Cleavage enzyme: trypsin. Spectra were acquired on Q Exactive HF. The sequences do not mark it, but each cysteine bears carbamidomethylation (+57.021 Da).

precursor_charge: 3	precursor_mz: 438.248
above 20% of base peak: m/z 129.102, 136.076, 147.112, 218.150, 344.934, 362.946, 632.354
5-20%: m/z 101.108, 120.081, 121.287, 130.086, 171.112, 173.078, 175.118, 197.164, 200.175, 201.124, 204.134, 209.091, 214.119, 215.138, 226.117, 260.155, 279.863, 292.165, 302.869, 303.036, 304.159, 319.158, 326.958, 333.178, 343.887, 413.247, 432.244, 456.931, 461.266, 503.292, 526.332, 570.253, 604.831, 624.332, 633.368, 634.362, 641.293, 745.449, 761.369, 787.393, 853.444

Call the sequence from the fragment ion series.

A neutral mass of 1311.722 Da follows from the precursor at m/z 438.248 with charge 3+.

With water plus a proton (19.018) as the starting point, the y ladder from the C-terminus reads:
y1 147.112: +128.094 = K
y2 218.150: +71.038 = A
y3 333.178: +115.028 = D
y4 461.266: +128.088 = K
y5 624.332: +163.066 = Y
y6 787.393: +163.061 = Y
From: last y ion; to: whole peptide (MH+); difference: 525.34 = a stretch of undetermined residues

b-ion series, N-terminus onward, starting at 1.007 (a proton):
b? 413.247: +412.240 = a stretch of undetermined residues
b? 526.332: +113.085 = L/I

These steps get as far as [412.240]LYYKDAK, leaving the gaps open. Each L may be isoleucine.

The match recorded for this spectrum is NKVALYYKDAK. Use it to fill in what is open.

NKVA weighs 412.243, for the gap of 412.240.
The whole peptide comes to 1311.719 Da, against 1311.722 measured.

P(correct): 0.99
Ions assigned:
- imm(K), 101.108
- y1-H2O, 129.102
- y1-NH3, 130.086
- imm(Y), 136.076
- y1, 147.112
- y2-NH3, 201.124
- y2, 218.150
- b2-NH3, 226.117
- y5-NH3++, 304.159
- y3, 333.178
- b4, 413.247
- prec-H2O+++, 432.244
- y4, 461.266
- b5, 526.332
- int(YYKD), 570.253
- y5, 624.332
- y6, 787.393